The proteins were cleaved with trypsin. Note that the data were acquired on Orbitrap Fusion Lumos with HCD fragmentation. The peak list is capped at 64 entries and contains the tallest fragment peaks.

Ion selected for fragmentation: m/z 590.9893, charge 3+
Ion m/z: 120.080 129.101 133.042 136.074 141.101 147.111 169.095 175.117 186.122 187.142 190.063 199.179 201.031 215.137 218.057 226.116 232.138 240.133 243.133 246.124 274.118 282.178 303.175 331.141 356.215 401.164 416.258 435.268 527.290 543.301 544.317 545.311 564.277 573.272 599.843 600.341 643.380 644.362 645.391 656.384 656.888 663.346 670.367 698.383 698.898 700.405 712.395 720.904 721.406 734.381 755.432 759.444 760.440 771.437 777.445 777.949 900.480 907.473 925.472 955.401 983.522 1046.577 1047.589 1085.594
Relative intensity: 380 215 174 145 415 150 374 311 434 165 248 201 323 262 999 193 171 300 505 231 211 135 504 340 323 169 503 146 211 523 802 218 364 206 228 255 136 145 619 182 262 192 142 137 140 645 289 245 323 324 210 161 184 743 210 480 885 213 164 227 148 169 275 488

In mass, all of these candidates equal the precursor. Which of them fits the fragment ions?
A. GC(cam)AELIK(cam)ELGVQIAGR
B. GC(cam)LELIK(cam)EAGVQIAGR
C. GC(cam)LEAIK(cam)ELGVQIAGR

The answer is GC(cam)LELIK(cam)EAGVQIAGR, option B.

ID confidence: highly likely
Ion assignments: 133.042 -> imm C(cam) | 175.117 -> y1 | 190.063 -> a2 | 215.137 -> int LE-CO | 218.057 -> b2 | 232.138 -> y2 | 243.133 -> int LE | 246.124 -> int C(cam)L-CO | 274.118 -> int C(cam)L | 303.175 -> y3 | 331.141 -> b3 | 356.215 -> int LEL | 416.258 -> y4 | 527.290 -> y5-NH3 | 543.301 -> y10^2 | 544.317 -> y5 | 573.272 -> b5 | 599.843 -> y11^2 | 600.341 -> y11^2+i | 643.380 -> y6 | 656.384 -> y12^2 | 656.888 -> y12^2+i | 700.405 -> y7 | 712.395 -> y13-NH3^2 | 720.904 -> y13^2 | 721.406 -> y13^2+i | 771.437 -> y8 | 777.445 -> y14^2 | 900.480 -> y9 | 1085.594 -> y10